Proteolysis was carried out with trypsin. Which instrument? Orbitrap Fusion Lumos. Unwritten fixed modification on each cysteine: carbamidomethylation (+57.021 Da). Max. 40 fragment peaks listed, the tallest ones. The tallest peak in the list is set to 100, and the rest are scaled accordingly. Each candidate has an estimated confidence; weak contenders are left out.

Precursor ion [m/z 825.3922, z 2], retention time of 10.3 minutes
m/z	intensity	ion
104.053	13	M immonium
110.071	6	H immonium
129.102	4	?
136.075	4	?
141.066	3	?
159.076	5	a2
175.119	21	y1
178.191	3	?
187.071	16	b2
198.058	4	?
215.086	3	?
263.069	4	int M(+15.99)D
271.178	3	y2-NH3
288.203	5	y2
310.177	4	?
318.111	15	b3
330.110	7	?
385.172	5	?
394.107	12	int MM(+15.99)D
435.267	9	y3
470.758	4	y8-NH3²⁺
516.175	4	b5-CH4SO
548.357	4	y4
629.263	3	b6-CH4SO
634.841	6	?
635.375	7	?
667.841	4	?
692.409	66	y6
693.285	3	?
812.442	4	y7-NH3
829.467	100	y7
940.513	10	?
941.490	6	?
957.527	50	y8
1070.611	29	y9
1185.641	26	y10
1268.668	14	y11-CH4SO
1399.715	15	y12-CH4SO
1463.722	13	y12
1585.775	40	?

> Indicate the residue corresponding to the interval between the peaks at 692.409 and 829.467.
Observed difference: 137.058. Matching residue: histidine (H). Residue mass: 137.059.

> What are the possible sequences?
GEMM(+15.99)DLQHGSLFLR - 0.98